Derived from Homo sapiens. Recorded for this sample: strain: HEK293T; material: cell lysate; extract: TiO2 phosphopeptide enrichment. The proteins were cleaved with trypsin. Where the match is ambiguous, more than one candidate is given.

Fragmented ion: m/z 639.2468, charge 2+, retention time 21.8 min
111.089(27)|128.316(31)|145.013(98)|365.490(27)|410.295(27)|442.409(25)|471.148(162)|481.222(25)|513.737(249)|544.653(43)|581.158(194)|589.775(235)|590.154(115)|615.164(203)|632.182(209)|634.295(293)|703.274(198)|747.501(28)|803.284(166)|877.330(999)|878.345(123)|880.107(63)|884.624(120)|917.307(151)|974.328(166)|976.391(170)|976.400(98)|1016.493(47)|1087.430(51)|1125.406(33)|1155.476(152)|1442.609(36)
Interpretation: DGEVY(+79.97)C(+57.02)IDAR
Estimated confidence: 90%
Formula: C49H77N14O22PS
Monoisotopic mass: 1276.4795 Da
Precursor error: -0.4 ppm
Bond coverage: 4 of 9
Neutral mass: 1276.479 Da
Stretches of unproven order: D1-E3, C6-I7, D8-R10
Assignments:
int(EVY(+79.97)C(+57.02))	632.18
y5	634.30
y6	877.33
b7	917.31
y7	976.40
y8-H2O	1087.43